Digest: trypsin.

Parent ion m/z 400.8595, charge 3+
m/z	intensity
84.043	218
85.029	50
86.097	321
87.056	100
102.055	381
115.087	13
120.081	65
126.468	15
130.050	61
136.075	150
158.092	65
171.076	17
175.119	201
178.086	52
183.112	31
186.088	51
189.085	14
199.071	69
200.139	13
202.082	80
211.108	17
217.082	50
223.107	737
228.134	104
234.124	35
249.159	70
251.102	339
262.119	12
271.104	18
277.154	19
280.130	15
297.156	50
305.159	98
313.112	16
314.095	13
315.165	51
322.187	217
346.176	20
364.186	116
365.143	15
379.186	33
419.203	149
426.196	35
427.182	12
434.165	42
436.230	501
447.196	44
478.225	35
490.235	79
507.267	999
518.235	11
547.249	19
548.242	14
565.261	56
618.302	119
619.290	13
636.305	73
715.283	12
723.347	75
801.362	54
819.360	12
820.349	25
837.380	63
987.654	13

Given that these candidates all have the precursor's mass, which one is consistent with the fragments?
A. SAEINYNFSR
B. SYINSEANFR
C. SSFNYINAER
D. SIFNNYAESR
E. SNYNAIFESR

SYINSEANFR, option B.

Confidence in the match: near certain
Labelled peaks:
* 175.119 = y1
* 322.187 = y2
* 436.230 = y3
* 507.267 = y4
* 636.305 = y5
* 723.347 = y6
* 837.380 = y7
* 251.102 = b2
* 364.186 = b3
* 478.225 = b4
* 565.261 = b5
* 158.092 = y1-NH3
* 305.159 = y2-NH3
* 490.235 = y4-NH3
* 618.302 = y5-H2O
* 346.176 = b3-H2O
* 547.249 = b5-H2O
* 223.107 = a2
* 186.088 = internal AN
* 189.085 = internal SE-CO
* 199.071 = internal SE-H2O
* 200.139 = internal IN-CO
* 202.082 = internal NS
* 217.082 = internal SE
* 228.134 = internal IN
* 234.124 = internal NF-CO
* 249.159 = internal YI-CO
* 262.119 = internal NF
* 277.154 = internal YI
* 297.156 = internal INS-H2O
* 315.165 = internal INS
* 84.043 = immonium E-H2O
* 86.097 = immonium L/I
* 87.056 = immonium N
* 102.055 = immonium E
* 120.081 = immonium F
* 136.075 = immonium Y